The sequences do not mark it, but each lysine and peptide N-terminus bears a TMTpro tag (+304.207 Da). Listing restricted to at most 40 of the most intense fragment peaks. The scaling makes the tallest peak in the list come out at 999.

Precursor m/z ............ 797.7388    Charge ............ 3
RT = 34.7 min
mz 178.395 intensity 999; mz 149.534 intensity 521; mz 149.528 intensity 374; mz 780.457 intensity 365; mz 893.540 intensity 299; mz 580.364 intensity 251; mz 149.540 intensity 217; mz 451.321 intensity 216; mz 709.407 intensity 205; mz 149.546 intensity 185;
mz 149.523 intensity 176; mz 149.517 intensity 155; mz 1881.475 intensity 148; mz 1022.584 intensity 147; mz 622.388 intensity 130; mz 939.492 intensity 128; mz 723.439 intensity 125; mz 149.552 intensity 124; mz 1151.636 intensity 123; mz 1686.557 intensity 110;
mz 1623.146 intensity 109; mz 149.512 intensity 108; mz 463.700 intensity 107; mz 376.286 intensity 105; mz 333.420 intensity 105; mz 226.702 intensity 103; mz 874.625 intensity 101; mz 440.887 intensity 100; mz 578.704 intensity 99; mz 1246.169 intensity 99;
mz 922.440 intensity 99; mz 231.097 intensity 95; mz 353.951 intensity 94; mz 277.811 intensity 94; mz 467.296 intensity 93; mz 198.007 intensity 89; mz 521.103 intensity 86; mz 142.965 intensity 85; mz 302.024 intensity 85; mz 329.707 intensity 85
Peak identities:
451.321 → y1
580.364 → y2
709.407 → y3
939.492 → y5
622.388 → b3
723.439 → b4
780.457 → b5
893.540 → b6
1022.584 → b7
1151.636 → b8
376.286 → a1
Best candidate: VAFTGLEEDGETEEEK
Assignment confidence: 99%
Not ruled out: n/a
Backbone bonds with an ion: 10 of 15
Precursor neutral mass: 2390.195 Da
Residues the ladder does not order: V1-F3, D9-E11, T12-E13

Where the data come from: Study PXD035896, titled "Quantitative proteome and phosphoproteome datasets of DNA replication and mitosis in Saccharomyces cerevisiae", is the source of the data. The sample was taken from Saccharomyces cerevisiae. The protein sample was treated with trypsin for digestion. Fragmented by HCD.